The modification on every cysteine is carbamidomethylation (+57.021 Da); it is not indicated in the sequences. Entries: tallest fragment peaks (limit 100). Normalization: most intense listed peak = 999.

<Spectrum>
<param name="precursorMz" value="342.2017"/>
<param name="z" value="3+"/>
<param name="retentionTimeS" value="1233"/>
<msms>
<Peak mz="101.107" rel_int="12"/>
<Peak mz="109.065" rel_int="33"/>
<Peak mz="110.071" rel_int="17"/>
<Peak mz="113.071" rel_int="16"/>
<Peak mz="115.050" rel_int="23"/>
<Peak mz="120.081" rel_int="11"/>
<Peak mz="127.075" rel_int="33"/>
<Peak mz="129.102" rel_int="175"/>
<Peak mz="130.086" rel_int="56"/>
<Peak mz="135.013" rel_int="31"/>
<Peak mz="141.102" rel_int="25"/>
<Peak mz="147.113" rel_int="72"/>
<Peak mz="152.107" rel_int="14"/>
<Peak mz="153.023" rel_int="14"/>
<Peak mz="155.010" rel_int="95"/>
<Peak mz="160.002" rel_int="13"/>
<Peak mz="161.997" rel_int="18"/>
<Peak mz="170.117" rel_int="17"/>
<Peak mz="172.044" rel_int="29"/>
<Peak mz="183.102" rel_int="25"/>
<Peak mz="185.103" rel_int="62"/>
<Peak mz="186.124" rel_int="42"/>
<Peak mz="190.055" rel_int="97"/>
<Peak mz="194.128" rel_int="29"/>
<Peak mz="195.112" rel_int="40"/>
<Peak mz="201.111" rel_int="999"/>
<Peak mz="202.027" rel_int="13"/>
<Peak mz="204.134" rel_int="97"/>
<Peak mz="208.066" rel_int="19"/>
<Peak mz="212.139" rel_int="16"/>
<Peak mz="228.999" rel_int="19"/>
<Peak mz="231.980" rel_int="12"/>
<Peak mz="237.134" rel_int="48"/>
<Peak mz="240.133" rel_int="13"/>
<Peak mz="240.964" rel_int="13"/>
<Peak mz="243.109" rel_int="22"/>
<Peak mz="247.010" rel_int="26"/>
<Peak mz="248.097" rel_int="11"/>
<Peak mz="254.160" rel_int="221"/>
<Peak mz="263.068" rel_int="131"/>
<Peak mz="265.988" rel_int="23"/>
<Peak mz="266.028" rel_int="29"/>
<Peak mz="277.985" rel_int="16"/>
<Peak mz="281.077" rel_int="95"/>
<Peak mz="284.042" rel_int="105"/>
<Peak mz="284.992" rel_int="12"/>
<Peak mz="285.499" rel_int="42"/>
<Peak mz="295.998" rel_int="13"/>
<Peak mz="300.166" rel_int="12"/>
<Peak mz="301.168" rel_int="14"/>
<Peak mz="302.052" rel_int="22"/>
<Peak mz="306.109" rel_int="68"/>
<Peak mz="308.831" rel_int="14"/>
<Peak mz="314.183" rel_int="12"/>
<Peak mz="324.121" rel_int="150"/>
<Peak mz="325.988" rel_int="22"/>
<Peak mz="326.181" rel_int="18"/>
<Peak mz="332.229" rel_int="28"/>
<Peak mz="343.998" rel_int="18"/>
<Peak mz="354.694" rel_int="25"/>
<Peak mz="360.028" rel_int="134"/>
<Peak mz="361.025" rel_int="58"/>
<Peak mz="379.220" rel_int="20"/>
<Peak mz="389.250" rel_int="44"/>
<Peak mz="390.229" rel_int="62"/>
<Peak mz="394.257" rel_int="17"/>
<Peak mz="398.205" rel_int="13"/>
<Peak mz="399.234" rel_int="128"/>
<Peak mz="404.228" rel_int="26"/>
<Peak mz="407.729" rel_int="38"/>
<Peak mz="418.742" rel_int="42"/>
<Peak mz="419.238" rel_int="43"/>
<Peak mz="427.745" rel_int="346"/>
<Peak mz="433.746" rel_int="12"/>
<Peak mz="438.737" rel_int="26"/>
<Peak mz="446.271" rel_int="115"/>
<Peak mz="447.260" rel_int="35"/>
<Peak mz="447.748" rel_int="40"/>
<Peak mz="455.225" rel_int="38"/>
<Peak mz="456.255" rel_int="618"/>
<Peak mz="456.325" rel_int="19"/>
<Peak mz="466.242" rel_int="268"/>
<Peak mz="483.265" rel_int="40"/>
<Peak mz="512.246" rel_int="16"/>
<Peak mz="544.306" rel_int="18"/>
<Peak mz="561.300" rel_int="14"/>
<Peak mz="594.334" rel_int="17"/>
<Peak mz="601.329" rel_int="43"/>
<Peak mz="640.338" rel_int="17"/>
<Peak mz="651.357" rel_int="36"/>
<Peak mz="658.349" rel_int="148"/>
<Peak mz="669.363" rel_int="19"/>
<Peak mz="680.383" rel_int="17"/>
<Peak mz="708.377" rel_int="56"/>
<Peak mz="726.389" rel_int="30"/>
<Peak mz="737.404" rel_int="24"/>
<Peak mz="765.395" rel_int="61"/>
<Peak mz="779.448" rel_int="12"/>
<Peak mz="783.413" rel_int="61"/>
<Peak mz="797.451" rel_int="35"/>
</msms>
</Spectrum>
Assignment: LPRPDK[+114.0429]GK (prob. 99%)
Modifications: a diglycine remnant of ubiquitin on K6
Formula: C44H77N15O13
Calculated monoisotopic mass: 1023.5825 Da
Mass error: +0.7 ppm
Matched intensity: 30%
Bonds covered: 7 of 7
From protein: Alpha-actinin-3 (Actn3, O88990)
Taxon: Mus musculus
Observed mass: 1023.583 Da
What each peak is:
mz,ion
101.107,imm. K
129.102,y1-H2O
130.086,y1-NH3
147.113,y1
186.124,y2-H2O
204.134,y2
407.729,y6 2+
446.271,y3
455.225,internal-PDK[+114.0429]
456.255,y7 2+
466.242,internal-PRPD
512.246,internal-PDK[+114.0429]G
561.300,y4
640.338,y5-H2O
658.349,y5
708.377,internal-PRPDK[+114.0429]
765.395,internal-PRPDK[+114.0429]G

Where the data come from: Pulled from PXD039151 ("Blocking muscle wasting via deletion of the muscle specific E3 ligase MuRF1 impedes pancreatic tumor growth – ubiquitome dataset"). Sampled organism(s): Mus musculus. Experimental condition: material: tibialis anterior muscle (pooled); extract: diGly (K-ε-GG) ubiquitin remnant peptide enrichment. Protein cleavage by trypsin. Fragmentation: HCD; instrument: Orbitrap Fusion Lumos.